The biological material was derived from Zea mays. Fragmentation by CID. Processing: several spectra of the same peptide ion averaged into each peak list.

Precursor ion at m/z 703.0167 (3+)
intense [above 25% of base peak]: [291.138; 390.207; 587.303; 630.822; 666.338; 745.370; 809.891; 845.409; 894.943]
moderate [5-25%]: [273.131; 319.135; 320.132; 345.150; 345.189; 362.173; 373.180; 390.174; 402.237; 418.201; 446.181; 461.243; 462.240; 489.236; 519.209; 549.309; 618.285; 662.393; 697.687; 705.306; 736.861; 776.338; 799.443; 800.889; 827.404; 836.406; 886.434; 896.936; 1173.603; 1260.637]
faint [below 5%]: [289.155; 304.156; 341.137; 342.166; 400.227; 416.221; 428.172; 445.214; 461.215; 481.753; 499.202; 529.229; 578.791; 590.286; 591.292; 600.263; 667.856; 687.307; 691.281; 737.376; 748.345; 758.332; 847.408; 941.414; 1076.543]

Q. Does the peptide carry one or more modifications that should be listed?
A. No modification to report.

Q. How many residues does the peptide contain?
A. The peptide has 20 residues.

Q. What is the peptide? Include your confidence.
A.
1. GGGFVAESAASPNYHLFLNR	secure

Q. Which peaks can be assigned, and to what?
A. 845.41: y15^2, 745.37: y13^2, 809.89: y14^2, 587.30: y9^2, 894.94: y16^2, 630.82: y10^2, 291.14: a4, 390.21: a5, 666.34: y11^2, 799.44: y6, 461.24: a6, 489.24: b6, 319.14: b4, 662.39: y5, 800.89: y14-H2O^2, 1173.60: y9, 418.20: b5, 618.29: b7, 836.41: y15-H2O^2, 705.31: b8, 549.31: y4, 1260.64: y10, 736.86: y13-NH3^2, 886.43: y16-NH3^2, 462.24: a6 iso1, 402.24: y3, 776.34: b9, 289.16: y2, 400.23: y6^2, 578.79: y9-NH3^2, 758.33: b9-H2O, 590.29: a7, 600.26: b7-H2O, 304.16: GFV internal, 1076.54: y8, 481.75: y7^2, 687.31: b8-H2O, 748.35: a9

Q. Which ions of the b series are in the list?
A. b4, b5, b6, b7, b8 and b9.

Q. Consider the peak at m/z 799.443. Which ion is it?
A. Assignment for m/z 799.443: y6, i.e. the last 6 residues (HLFLNR), charge 1+.

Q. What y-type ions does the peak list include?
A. y2, y3, y4, y5, y6, y7, y8, y9, y10, y11, y13, y14, y15 and y16.